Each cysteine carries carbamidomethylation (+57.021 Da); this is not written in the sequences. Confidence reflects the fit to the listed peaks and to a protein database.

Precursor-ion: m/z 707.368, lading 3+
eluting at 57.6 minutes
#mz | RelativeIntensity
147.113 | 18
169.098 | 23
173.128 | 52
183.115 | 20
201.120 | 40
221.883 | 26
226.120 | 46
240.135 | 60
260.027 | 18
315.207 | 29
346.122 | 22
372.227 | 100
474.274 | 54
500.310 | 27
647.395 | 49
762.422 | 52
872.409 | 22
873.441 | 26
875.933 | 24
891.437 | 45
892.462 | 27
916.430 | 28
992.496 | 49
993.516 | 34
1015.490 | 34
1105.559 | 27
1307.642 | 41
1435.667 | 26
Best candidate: VTGLADKQSDLTEDFKGPAK
Confidence: almost certain, 99%
Explained intensity: 68%
Bond coverage: 10 of 19
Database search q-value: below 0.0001
Source protein: Glycine--tRNA ligase beta subunit (glyS, Q97PW6)
Position in protein: 57-76
Order not fixed by the main ion series: V1-T2, G3-Q8, S9-D10, T12-E13, P18-A19
Peak identities: 372.227 = y4 | 240.135 = b3-H2O | 762.422 = y7 | 173.128 = a2 | 647.395 = y6 | 992.496 = y9 | 226.120 = int. GPA | 1307.642 = y12 | 201.120 = b2 | 1015.490 = b10 | 315.207 = y3 | 500.310 = y5 | 873.441 = y8-H2O | 169.098 = int. PA | 346.122 = int. TED | 183.115 = b2-H2O | 147.113 = y1

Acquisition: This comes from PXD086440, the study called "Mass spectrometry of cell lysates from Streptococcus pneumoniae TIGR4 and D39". Species listed for the study: Streptococcus pneumoniae TIGR4 and Streptococcus pneumoniae D39. Filtered lysates separated on Superdex 75 SEC; fractions 4-5 concentrated (10 kDa cutoff), run on 12% SDS-PAGE, Coomassie-stained bands excised and trypsin-digested; LC-MS/MS on Q Exactive HF. Sample details: strain: TIGR4; genotype: wild type; material: cell lysate; extract: size-exclusion fractions 4-5, >10 kDa, SDS-PAGE band. Digestion of the proteins employed trypsin. Tandem mass spectra were obtained on Q Exactive HF.